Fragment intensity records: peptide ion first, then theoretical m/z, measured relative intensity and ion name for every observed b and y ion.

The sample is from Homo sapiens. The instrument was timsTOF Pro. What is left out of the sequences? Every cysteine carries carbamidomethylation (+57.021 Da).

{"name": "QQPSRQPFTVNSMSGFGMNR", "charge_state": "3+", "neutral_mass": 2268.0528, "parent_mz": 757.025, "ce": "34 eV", "mz": [477.224, 535.773, 624.292, 681.314, 685.844, 725.369, 751.364, 768.346, 772.853, 899.386, 969.490, 986.418, 1006.975, 1100.461, 1169.606, 1370.681], "intensity": [32, 29, 18, 20, 29, 6, 100, 29, 28, 22, 37, 19, 25, 22, 25, 8], "label": ["y4+", "b9++", "y5+", "y6+", "b12++", "b6+", "b13++", "y7+", "y14++", "y8+", "b8+", "y9+", "y18++", "y10+", "b10+", "b12+"]}

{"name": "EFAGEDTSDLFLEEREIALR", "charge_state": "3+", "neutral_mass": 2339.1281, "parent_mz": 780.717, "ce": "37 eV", "mz": [277.118, 472.324, 508.280, 534.219, 638.356, 694.898, 750.294, 752.412, 795.928, 846.452, 903.965, 968.487, 996.997, 1032.516, 1106.050], "intensity": [52, 54, 73, 71, 100, 41, 36, 40, 69, 35, 72, 52, 52, 26, 37], "label": ["b2+", "y4+", "y8++", "b5+", "y10++", "y11++", "b7+", "y12++", "y13++", "y14++", "y15++", "y16++", "y17++", "y18++", "y19++"]}

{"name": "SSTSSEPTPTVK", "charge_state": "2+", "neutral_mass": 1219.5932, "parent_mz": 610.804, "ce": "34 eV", "mz": [347.229, 545.329, 642.382, 858.457, 945.489, 1046.536], "intensity": [64, 55, 100, 76, 30, 37], "label": ["y3+", "y5+", "y6+", "y8+", "y9+", "y10+"]}

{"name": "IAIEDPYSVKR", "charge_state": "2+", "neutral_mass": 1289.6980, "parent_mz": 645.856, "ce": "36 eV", "mz": [298.213, 652.378, 749.430, 864.457, 993.500, 1106.584, 1177.621], "intensity": [100, 67, 49, 44, 35, 39, 34], "label": ["b3+", "y5+", "y6+", "y7+", "y8+", "y9+", "y10+"]}

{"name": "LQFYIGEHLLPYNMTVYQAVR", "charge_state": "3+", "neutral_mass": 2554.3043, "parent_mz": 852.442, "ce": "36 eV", "mz": [389.218, 473.283, 494.748, 551.290, 607.832, 636.346, 671.335, 735.415, 737.890, 794.912, 836.462, 852.948, 945.980, 967.503, 1084.054, 1157.588, 1214.657], "intensity": [77, 64, 54, 100, 57, 48, 65, 43, 27, 94, 8, 63, 74, 39, 56, 47, 23], "label": ["b3+", "y4+", "b8++", "b9++", "b10++", "y5+", "y11++", "y6+", "b12++", "b13++", "y7+", "y14++", "y16++", "y8+", "y18++", "y19++", "b10+"]}

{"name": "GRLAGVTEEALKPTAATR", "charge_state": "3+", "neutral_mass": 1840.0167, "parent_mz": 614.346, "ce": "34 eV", "mz": [372.722, 455.272, 519.289, 616.341, 644.349, 655.389, 722.394, 744.436, 757.912, 784.431, 857.520, 913.474, 928.557, 984.511, 1057.600, 1097.595, 1225.690], "intensity": [45, 44, 33, 100, 50, 37, 54, 19, 53, 42, 61, 34, 27, 43, 39, 10, 25], "label": ["y7++", "b5+", "y5+", "y6+", "y12++", "b7+", "y14++", "y7+", "y15++", "b8+", "y8+", "b9+", "y9+", "b10+", "y10+", "b11+", "b12+"]}